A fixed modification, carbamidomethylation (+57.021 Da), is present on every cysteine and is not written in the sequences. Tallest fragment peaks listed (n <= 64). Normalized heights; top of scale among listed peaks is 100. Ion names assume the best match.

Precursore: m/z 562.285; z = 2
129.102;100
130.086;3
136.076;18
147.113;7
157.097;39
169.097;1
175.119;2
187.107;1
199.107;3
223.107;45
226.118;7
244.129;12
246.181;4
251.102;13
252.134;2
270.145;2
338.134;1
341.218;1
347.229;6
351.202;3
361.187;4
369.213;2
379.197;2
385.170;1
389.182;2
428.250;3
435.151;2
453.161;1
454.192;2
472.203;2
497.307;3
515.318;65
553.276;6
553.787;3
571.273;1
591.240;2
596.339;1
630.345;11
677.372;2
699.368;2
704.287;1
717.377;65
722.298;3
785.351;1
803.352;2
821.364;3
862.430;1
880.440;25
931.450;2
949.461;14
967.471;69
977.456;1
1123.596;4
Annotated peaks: 147.113 -> y1, 246.181 -> y2, 347.229 -> y3, 515.318 -> y5, 630.345 -> y6, 717.377 -> y7, 880.440 -> y8, 967.471 -> y9, 157.097 -> b2, 244.129 -> b3, 977.456 -> b10, 130.086 -> y1-NH3, 497.307 -> y5-H2O, 699.368 -> y7-H2O, 862.430 -> y8-H2O, 949.461 -> y9-H2O, 226.118 -> b3-H2O, 389.182 -> b4-H2O, 591.240 -> b6-H2O, 129.102 -> a2, 553.276 -> parent-H2O 2+, 169.097 -> internal PA, 187.107 -> internal VS, 223.107 -> internal SY-CO, 251.102 -> internal SY, 252.134 -> internal PAT-H2O, 270.145 -> internal PAT, 338.134 -> internal SYS, 369.213 -> internal PATV, 385.170 -> internal DPAT, 453.161 -> internal SYSD, 136.076 -> imm. Y
Proposed peptide: GVSYSDPATVK
Confidence: 0.99
Mods: none; Chemical formula: C49H78N12O18; Monoisotopic mass: 1122.5557 Da; Intensity explained: 92%; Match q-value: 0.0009; Observed mass: 1122.555 Da; Termini: one end was not made by the enzyme

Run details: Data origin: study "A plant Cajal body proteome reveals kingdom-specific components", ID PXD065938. Source species: Nicotiana benthamiana. Sample conditions: material: leaf nuclear fractions and isolated Cajal bodies; extract: fluorescence-activated sorted nuclei and particles, crosslink reversed; method: label-free, Orbitrap Exploris 480, top20 HCD; pooled peak list. Digested with trypsin. Where isotope peaks gave a fragment's charge, it was converted to its singly charged m/z.